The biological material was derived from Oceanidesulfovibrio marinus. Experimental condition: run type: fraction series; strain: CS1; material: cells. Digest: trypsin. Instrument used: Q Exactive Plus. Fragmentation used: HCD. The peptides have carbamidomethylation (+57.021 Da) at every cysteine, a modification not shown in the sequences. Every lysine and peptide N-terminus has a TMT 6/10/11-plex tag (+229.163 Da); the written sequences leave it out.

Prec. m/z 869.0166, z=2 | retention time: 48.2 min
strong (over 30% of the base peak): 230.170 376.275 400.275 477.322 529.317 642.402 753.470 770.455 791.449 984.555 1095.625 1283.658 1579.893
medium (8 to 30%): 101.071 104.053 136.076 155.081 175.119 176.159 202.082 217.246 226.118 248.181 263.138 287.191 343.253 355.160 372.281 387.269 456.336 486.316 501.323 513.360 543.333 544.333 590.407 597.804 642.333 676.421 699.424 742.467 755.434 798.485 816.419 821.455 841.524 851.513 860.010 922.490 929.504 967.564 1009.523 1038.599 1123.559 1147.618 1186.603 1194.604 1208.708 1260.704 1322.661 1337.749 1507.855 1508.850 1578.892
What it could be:
- GLELGAVDYITK	almost certain
Precursor mass error: +3.5 ppm
Matched intensity: 57%
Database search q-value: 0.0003
Protein: Response regulator (DQK91_14390, A0A6P1ZDE0)
Peak labels: {"230.17": "whole tag", "753.47": "y4", "529.32": "b3", "984.56": "b8", "376.28": "y1", "477.32": "y2", "642.40": "b4", "770.46": "b6", "400.28": "b2", "1095.63": "y8", "590.41": "y3", "860.01": "parent-H2O^2", "287.19": "b1", "1208.71": "y9", "699.42": "b5", "136.08": "immonium Y", "1147.62": "b9", "1260.70": "b10", "967.56": "y6", "372.28": "a2", "501.32": "a3", "851.51": "b7-H2O", "1337.75": "y10", "1038.60": "y7", "742.47": "a6"}